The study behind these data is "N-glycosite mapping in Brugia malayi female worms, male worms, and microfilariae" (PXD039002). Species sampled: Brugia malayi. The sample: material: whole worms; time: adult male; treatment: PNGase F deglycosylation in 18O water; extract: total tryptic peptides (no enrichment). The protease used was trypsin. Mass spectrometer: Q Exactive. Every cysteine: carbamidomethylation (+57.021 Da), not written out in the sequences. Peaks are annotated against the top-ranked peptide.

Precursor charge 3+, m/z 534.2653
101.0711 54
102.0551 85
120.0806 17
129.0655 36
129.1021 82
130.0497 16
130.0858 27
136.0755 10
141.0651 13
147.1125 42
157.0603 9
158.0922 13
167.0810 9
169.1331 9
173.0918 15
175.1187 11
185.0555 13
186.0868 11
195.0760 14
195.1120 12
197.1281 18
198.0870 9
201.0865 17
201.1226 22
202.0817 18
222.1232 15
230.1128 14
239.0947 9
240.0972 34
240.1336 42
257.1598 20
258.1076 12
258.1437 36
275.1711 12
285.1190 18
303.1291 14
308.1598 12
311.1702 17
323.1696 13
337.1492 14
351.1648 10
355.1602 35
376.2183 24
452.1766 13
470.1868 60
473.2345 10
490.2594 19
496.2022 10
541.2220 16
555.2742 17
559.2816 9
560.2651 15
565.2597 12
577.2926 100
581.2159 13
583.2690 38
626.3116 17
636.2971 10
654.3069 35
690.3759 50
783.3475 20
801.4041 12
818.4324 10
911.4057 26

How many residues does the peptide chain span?
14 residues long.

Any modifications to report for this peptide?
Yes, as follows: cyclisation to pyroglutamate on the N-terminus.

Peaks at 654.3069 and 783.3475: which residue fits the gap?
The separation is 129.0406, consistent with glutamate (E) at residue mass 129.0426.

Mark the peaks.
147.1125 = y1, 275.1711 = y2, 376.2183 = y3, 490.2594 = y4, 577.2926 = y5, 690.3759 = y6, 818.4324 = y7, 240.1336 = b2, 355.1602 = b3, 470.1868 = b4, 583.2690 = b5, 654.3069 = b6, 783.3475 = b7, 911.4057 = b8, 129.1021 = y1-H2O, 130.0858 = y1-NH3, 257.1598 = y2-H2O, 258.1437 = y2-NH3, 473.2345 = y4-NH3, 559.2816 = y5-H2O, 560.2651 = y5-NH3, 801.4041 = y7-NH3, 222.1232 = b2-H2O, 337.1492 = b3-H2O, 452.1766 = b4-H2O, 565.2597 = b5-H2O, 636.2971 = b6-H2O, 555.2742 = a5, 626.3116 = a6, 173.0918 = int AE-CO, 201.0865 = int AE, 201.1226 = int LS, 202.0817 = int SN, 230.1128 = int TQ, 240.0972 = int EQ-H2O, 258.1076 = int EQ, 285.1190 = int SNT-H2O, 303.1291 = int SNT, 101.0711 = imm(Q), 102.0551 = imm(E)

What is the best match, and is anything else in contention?
(-17.03)-QKDDLAEQLSNTQK (prob. 0.99)

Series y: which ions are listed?
y1, y2, y3, y4, y5, y6 and y7.

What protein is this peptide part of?
BMA-MYO-3 (Bma-myo-3, A0A1P6BIP7), residues 1677 to 1690.

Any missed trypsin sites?
1 left uncut: after K2.

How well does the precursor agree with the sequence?
The calculated m/z equals 534.2653; accordingly, the error equals 0.0 ppm.